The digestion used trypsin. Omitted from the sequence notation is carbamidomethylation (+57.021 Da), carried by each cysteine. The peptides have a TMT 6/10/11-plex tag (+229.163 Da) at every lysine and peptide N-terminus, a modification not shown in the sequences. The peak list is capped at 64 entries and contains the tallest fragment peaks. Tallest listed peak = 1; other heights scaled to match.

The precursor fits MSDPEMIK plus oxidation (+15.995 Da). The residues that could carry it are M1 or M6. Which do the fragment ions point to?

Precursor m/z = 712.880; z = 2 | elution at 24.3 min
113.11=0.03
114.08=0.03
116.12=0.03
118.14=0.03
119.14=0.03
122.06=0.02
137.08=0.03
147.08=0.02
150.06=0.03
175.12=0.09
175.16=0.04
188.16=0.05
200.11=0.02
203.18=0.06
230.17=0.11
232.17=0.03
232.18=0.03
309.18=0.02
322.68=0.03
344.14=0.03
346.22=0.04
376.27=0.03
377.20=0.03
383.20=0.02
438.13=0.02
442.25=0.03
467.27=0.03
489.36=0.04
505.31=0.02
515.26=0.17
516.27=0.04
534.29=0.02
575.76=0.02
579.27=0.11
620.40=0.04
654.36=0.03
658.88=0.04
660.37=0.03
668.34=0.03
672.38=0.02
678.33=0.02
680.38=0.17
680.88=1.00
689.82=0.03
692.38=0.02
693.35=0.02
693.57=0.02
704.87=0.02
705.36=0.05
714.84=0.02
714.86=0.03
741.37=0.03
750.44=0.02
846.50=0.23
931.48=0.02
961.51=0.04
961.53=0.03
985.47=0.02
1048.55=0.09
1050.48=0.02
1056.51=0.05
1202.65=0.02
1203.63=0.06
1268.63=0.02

The modification sits at M1, so the peptide is M[+15.9949]SDPEMIK. Putting the modification on M1 matches b3 at 579.27, y5 at 846.50 and y7 at 1048.55; putting it on M6 does not.

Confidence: secure
Matched peaks:
230.17	cleaved tag
376.27	y1
377.20	b1
489.36	y2
515.26	b3-CH4SO
516.27	y7-NH3(2+)
579.27	b3
620.40	y3
680.88	precursor-CH4SO(2+)
846.50	y5
961.53	y6
1048.55	y7